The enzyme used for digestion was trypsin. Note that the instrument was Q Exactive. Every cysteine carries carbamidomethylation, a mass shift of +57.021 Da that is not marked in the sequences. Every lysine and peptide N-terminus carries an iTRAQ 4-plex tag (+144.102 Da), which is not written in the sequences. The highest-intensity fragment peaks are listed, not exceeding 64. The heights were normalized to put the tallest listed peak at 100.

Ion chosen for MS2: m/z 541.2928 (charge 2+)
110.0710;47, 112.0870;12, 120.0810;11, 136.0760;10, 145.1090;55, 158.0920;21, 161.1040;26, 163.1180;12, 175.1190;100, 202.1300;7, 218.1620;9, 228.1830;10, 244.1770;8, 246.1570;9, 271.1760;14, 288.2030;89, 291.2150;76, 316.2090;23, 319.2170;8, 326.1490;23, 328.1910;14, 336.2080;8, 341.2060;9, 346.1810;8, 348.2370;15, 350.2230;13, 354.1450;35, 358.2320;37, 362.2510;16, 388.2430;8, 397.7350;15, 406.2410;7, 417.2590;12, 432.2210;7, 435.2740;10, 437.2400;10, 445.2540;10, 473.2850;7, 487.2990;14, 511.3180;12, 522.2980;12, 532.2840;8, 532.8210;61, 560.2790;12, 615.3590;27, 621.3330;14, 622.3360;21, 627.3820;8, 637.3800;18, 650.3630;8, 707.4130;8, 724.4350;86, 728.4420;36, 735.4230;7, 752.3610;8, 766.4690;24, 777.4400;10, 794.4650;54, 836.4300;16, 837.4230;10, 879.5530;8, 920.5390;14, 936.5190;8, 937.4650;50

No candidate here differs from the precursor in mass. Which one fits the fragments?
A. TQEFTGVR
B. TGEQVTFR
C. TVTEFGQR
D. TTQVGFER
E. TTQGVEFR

Option: B; peptide: TGEQVTFR. Count the b and y ions that match: 3 for A, 7 for B, 3 for C, 3 for D and 4 for E.

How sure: confident
Assignments: imm(R-NH3) 112.09, imm(F) 120.08, cleaved tag 145.11, y_1-NH3 158.09, y_1 175.12, a_1 218.16, b_1 246.16, b_3 432.22, y_4 522.30, precursor-H2O^2 532.28, b_4 560.28, y_5 650.36, y_7 836.43